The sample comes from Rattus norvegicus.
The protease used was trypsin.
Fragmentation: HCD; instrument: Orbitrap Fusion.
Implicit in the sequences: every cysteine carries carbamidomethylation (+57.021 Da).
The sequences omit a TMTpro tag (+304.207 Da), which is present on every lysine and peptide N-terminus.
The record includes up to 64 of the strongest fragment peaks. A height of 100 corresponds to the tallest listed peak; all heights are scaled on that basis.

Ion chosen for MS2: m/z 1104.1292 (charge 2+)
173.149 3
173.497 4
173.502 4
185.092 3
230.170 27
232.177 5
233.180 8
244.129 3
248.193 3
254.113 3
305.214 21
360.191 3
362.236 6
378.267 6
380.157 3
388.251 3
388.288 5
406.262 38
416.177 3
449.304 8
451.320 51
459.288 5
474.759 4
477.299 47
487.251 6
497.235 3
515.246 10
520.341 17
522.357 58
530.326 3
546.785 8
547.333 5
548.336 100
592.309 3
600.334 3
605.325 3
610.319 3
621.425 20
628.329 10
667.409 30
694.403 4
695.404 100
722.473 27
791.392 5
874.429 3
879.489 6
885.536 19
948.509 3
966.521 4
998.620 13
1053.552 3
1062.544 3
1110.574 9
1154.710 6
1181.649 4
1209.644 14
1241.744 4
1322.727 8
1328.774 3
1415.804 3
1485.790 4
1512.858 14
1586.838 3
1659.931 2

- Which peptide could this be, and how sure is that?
  TAAFPSSSGVLYTVAK (near certain)

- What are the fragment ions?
  m/z 451.320: y(1)
m/z 522.357: y(2)
m/z 621.425: y(3)
m/z 722.473: y(4)
m/z 885.536: y(5)
m/z 998.620: y(6)
m/z 1154.710: y(8)
m/z 1241.744: y(9)
m/z 1328.774: y(10)
m/z 1415.804: y(11)
m/z 1512.858: y(12)
m/z 1659.931: y(13)
m/z 406.262: b(1)
m/z 477.299: b(2)
m/z 548.336: b(3)
m/z 695.404: b(4)
m/z 879.489: b(6)
m/z 966.521: b(7)
m/z 1053.552: b(8)
m/z 1110.574: b(9)
m/z 1209.644: b(10)
m/z 1322.727: b(11)
m/z 1485.790: b(12)
m/z 1586.838: b(13)
m/z 459.288: b(2)-H2O
m/z 530.326: b(3)-H2O
m/z 948.509: b(7)-H2O
m/z 378.267: a(1)
m/z 449.304: a(2)
m/z 520.341: a(3)
m/z 667.409: a(4)
m/z 1181.649: a(10)
m/z 185.092: int(PS)
m/z 244.129: int(SGV)
m/z 416.177: int(PSSSG)
m/z 515.246: int(PSSSGV)
m/z 305.214: tag ion

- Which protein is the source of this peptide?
  Spectrin repeat containing nuclear envelope protein 1 (Syne1, A0ABK0LEP2), residues 8024 to 8039; the same sequence is also encoded elsewhere (other genes: 1).

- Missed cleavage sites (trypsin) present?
  Missed cleavages: none.